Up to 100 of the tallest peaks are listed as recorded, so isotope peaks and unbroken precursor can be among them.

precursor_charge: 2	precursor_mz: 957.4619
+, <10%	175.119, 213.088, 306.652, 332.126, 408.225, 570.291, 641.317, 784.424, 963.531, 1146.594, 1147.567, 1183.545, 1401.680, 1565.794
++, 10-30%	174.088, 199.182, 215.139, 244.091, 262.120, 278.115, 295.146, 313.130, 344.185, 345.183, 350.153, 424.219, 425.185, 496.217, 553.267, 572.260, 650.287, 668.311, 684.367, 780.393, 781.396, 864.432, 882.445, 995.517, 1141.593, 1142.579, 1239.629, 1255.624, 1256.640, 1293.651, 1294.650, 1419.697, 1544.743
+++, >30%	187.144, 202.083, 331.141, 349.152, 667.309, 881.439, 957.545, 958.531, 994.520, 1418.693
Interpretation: NSFFYNFITLNENYK (prob. 0.99)
Modified residues: none
Precursor mass error: +5.1 ppm
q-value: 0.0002
Precursor neutral mass: 1912.909 Da
Peak identities: 174.09 (a2) | 187.14 (internal IT-CO) | 202.08 (b2) | 215.14 (internal IT) | 244.09 (internal NE) | 262.12 (internal NF) | 278.12 (internal YN) | 295.15 (internal FF) | 331.14 (b3-H2O) | 332.13 (b3-NH3) | 349.15 (b3) | 350.15 (b3 M+1) | 424.22 (y3) | 425.19 (internal FYN) | 496.22 (b4) | 553.27 (y4) | 650.29 (y5-NH3) | 667.31 (y5) | 668.31 (y5 M+1) | 780.39 (y6) | 781.40 (y6 M+1) | 881.44 (y7) | 882.45 (y7 M+1) | 994.52 (y8) | 995.52 (y8 M+1) | 1141.59 (y9) | 1255.62 (y10) | 1401.68 (y11-NH3) | 1418.69 (y11) | 1419.70 (y11 M+1) | 1565.79 (y12)

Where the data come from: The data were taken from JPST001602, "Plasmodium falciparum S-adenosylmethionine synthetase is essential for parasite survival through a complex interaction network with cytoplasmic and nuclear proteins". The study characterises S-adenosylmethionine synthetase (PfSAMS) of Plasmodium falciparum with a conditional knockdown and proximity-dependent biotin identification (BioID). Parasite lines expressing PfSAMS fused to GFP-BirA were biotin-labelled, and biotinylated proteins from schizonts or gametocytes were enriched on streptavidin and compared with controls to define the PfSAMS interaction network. The sample: organism: Plasmodium falciparum; strain: NF54; extract: streptavidin pull-down of biotinylated proteins; method: nanoLC-MS/MS Orbitrap Exploris 480 DDA positive mode. Cleaved with trypsin. Fragmentation method: HCD.